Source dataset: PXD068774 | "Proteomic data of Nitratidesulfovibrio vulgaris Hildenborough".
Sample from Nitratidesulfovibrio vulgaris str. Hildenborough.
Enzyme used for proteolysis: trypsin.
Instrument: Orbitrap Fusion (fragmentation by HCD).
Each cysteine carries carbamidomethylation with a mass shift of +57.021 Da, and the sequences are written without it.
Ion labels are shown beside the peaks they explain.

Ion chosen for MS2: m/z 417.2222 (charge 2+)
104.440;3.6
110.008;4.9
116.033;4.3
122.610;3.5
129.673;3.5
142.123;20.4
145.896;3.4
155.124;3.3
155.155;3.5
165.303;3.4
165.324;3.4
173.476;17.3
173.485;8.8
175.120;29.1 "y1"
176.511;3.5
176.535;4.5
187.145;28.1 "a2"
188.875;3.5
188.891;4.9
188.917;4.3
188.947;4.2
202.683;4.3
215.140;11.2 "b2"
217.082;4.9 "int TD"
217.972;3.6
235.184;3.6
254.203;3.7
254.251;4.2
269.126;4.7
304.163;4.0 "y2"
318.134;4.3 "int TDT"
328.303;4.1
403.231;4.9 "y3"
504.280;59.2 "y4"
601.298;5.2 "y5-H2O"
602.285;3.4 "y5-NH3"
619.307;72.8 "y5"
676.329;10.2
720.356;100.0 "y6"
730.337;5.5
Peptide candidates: {"ITDTVER": "99%"}
Elemental formula: C34H60N10O14 | Calculated mass: 832.4290 Da | Backbone bonds with an ion: 6 of 6 | Protein's organism: Nitratidesulfovibrio vulgaris | Residues the ladder does not order: none